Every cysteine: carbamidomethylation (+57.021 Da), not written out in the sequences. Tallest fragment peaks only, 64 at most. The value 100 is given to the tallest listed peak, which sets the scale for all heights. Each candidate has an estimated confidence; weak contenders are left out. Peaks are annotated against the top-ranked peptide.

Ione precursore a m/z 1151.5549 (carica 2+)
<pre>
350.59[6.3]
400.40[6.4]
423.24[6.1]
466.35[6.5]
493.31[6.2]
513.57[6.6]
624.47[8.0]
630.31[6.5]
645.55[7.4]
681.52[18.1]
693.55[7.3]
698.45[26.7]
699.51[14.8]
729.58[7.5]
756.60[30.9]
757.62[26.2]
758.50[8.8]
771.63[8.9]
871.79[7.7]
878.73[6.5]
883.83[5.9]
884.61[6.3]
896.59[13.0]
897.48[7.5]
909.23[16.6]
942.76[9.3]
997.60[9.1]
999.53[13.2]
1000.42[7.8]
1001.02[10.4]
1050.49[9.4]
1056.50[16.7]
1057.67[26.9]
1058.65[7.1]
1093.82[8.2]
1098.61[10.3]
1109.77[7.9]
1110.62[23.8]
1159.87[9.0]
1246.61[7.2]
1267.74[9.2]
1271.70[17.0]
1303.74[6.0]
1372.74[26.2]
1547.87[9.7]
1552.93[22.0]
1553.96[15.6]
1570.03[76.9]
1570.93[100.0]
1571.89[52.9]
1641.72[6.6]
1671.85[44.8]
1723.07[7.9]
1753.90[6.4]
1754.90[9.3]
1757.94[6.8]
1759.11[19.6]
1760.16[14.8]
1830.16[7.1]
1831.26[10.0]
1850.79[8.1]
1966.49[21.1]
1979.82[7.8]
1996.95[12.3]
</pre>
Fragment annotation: 400.40 y3 +QPR, 513.57 y4 +L, 756.60 y6 +GW, 871.79 y7 +N(+0.98), 942.76 y8 +A, 999.53 y9 +G, 1056.50 y10 +G, 1570.03 y15, 1757.94 y17 +ST, 1246.61 b13, 1303.74 b14 +G, 681.52 y5-H2O, 1552.93 y15-NH3, 1000.42 y9 isotope, 1553.96 y15-NH3 isotope
Assignment: SANSNASTPTTITGGAN(+0.98)GWLQPR, probable
PTMs: deamidation on N17; Calculated monoisotopic mass: 2301.0986 Da; Share of listed intensity explained: 26%; Bonds covered: 9 of 22; Protein: Protein Gawky (gw, Q8SY33); Organism: Drosophila melanogaster; Precursor neutral mass: 2301.095 Da

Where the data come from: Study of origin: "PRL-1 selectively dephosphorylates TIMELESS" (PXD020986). The sample analysed here came from Drosophila melanogaster. Conditions of this sample: strain: S2; material: cells, immunoprecipitated gel band. The protein sample was treated with trypsin for digestion. Mass spectrometer LTQ Orbitrap Elite, fragmentation CID. Low-resolution MS/MS; allow 0.5 m/z on fragment masses.